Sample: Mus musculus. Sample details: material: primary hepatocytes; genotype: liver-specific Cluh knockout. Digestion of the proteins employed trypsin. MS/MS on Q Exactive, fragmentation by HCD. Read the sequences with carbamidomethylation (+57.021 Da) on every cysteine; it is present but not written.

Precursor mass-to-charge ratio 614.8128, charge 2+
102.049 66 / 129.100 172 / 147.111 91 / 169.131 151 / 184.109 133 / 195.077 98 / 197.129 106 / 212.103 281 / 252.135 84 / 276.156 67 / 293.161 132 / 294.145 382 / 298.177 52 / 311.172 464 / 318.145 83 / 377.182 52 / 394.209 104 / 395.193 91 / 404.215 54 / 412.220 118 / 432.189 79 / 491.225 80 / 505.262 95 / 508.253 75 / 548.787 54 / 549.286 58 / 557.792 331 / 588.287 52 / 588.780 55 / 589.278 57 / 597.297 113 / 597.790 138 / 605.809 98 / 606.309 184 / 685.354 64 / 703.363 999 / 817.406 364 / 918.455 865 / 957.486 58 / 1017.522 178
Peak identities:
| m/z | ion |
|---|---|
| 147.111 | y1 |
| 184.109 | a2 |
| 195.077 | b2-NH3 |
| 197.129 | internal PV |
| 212.103 | b2 |
| 276.156 | y2 |
| 293.161 | b3-H2O |
| 294.145 | b3-NH3 |
| 298.177 | internal PVT |
| 311.172 | b3 |
| 394.209 | b4-H2O |
| 395.193 | b4-NH3 |
| 404.215 | y3 |
| 412.220 | b4 |
| 505.262 | y4 |
| 508.253 | b5-H2O |
| 548.787 | y10-H2O++ |
| 549.286 | y10-H2O++ isotope |
| 557.792 | y10++ |
| 589.278 | y5-NH3 |
| 605.809 | parent-H2O++ |
| 606.309 | y5 |
| 685.354 | y6-H2O |
| 703.363 | y6 |
| 817.406 | y7 |
| 918.455 | y8 |
| 1017.522 | y9 |
Candidate: NPVTNPTTQEK
Confidence: confident, 99%
Mods: none
Precursor error: +1.2 ppm
Share of listed intensity explained: 83%
Bonds covered: 10 of 10
From protein: Solute carrier organic anion transporter family member 1B2 (Slco1b2, Q9JJL3)
Position in protein: 301-311
Taxon: Mus musculus
Order not shown by the fragments: none